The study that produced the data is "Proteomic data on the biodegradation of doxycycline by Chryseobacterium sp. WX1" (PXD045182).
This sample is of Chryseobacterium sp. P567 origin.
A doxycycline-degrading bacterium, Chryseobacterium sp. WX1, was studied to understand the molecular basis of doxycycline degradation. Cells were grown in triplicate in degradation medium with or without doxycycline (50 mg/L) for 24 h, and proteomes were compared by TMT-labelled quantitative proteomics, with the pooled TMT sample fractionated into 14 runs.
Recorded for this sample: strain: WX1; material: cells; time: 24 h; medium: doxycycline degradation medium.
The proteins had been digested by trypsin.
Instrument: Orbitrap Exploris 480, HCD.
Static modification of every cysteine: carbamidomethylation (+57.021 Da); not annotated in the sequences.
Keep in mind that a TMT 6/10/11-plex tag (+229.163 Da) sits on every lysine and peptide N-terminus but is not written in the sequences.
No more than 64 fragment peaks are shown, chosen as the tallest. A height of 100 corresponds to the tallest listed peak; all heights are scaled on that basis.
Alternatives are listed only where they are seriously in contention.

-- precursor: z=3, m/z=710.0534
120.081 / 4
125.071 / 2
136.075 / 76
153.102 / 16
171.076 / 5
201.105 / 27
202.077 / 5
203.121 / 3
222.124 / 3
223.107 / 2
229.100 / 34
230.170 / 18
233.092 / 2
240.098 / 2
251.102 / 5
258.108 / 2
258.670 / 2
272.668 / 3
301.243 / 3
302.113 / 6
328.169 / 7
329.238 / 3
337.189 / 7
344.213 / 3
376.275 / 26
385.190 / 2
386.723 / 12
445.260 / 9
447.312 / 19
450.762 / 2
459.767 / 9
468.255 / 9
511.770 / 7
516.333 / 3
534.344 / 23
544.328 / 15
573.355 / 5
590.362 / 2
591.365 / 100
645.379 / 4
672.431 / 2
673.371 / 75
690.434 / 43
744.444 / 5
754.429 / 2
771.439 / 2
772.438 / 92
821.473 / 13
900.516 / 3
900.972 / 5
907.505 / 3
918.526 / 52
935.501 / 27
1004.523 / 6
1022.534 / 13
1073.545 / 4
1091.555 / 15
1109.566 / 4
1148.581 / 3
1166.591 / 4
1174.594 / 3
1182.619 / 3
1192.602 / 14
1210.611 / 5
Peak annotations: imm(Y) (136.075), int PM-CO (201.105), int YS-CO (223.107), int PM (229.100), whole tag (230.170), int YS-H2O (233.092), int YS (251.102), y3-H2O^2 (258.670), int PMV (328.169), b1 (344.213), y1 (376.275), int PMVG (385.190), b2 (445.260), y2 (447.312), y7-H2O^2 (450.762), y7^2 (459.767), a3 (516.333), y3 (534.344), b3 (544.328), y4-H2O (573.355), y4 (591.365), a4 (645.379), b4 (673.371), y5 (690.434), a5 (744.444), b5-H2O (754.429), b5 (772.438), y6 (821.473), y7-H2O (900.516), a6 (907.505), y7 (918.526), b6 (935.501), b7-H2O (1004.523), b7 (1022.534), b8-H2O (1091.555), b8 (1109.566), a9 (1182.619), b9-H2O (1192.602), b9 (1210.611)
Leading candidate: NTVEVYSSTPMVGSAK
Estimated confidence: 99%
PTMs: only the fixed ones
Theoretical neutral mass: 2127.1288 Da
Precursor mass error: +4.5 ppm
Observed mass: 2127.138 Da
Residues the ladder does not order: none